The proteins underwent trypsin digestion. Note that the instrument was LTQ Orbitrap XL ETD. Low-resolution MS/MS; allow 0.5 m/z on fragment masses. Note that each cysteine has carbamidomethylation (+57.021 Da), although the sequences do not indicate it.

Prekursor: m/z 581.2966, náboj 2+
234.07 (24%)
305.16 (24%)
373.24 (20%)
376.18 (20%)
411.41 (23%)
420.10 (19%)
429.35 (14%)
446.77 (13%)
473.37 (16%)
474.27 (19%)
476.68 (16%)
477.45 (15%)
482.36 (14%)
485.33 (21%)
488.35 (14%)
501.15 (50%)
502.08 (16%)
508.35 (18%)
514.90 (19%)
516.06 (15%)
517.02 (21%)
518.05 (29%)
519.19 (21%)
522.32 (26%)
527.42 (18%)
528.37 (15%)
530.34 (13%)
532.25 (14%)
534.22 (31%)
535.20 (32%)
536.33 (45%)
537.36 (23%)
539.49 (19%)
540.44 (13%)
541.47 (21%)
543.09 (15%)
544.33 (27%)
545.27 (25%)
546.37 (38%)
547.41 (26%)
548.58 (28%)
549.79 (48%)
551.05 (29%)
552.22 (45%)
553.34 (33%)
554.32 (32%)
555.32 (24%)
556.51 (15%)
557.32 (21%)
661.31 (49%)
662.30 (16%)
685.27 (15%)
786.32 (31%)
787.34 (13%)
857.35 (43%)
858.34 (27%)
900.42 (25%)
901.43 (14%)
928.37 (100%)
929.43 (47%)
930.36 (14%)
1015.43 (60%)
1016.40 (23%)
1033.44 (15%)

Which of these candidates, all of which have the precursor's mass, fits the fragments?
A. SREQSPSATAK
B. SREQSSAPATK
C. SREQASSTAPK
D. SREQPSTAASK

Answer D: SREQPSTAASK. Looking at matched b and y ions, we get 8 for A, 6 for B, 6 for C and 15 for D.

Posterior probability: 99%
Labelled peaks:
y(2)	234.07
y(3)	305.16
b(3)	373.24
y(4)	376.18
b(4)	501.15
b(4) M+1	502.08
y(7)	661.31
y(7) M+1	662.30
b(6)	685.27
b(7)	786.32
b(7) M+1	787.34
b(8)	857.35
b(8) M+1	858.34
y(9)-H2O or a(9)	900.42
b(9)	928.37
b(9) M+1	929.43
b(10)	1015.43
b(10) M+1	1016.40